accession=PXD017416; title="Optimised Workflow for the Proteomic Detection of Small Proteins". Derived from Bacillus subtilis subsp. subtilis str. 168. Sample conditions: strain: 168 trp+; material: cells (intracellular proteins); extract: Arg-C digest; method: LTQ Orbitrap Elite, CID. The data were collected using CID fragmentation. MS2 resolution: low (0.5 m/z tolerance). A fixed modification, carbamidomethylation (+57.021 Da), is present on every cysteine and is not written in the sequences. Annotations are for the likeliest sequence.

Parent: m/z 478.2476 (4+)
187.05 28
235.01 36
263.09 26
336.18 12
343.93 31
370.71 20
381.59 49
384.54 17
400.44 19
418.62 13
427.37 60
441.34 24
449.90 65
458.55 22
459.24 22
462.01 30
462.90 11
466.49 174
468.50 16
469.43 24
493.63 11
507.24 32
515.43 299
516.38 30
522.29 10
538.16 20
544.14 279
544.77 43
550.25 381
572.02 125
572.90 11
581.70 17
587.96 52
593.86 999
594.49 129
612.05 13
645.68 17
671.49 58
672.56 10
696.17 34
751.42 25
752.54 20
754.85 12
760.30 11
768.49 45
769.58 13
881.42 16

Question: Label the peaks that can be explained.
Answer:
459.24	y4
671.49	y6 +PD
449.90	y8^2 +VK
515.43	y9^2 +M
572.02	y10^2 +I
696.17	y12^2 +TF
550.25	y14^3 +EK
593.86	y15^3 +M
263.09	b2 +MM
768.49	b6
544.14	y14-H2O^3
672.56	y6 isotope
769.58	b6 isotope

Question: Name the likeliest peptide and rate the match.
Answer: MMEKTFIMVKPDGVQR [confident]

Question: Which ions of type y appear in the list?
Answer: y4, y6, y8, y9, y10, y12, y14 and y15.